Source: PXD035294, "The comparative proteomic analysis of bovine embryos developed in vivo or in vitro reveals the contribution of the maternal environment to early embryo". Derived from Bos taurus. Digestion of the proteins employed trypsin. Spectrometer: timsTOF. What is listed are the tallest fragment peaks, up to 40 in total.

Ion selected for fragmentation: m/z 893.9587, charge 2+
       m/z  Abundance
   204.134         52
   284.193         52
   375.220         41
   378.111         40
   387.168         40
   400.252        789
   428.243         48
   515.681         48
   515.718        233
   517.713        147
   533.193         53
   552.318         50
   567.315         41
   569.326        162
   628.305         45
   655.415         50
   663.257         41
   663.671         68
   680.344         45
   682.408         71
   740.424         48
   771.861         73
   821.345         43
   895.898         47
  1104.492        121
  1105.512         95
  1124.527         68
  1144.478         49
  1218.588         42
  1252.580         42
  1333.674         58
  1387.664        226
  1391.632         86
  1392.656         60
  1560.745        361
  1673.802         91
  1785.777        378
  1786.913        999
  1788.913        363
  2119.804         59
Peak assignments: 204.134 = y2, 400.252 = y4, 1105.512 = y11, 1218.588 = y12, 1560.745 = y16, 1673.802 = y17, 284.193 = b3, 569.326 = b6, 682.408 = b7, 1387.664 = b14, 771.861 = y16-H2O++, 1786.913 = precursor
Call: ILGLGDLGC(+57.02)NGM(+15.99)GIPVGK
Confidence in the match: very likely
Modified residues: carbamidomethylation on C9 and oxidation on M12; Bonds covered: 7 of 17; Protein match: Malic enzyme (ME1, B8Y898); Residues: 156-173; Neutral mass: 1785.903 Da; Residues whose order the peaks leave open: L4-D6, G8-I14, P15-V16, G17-K18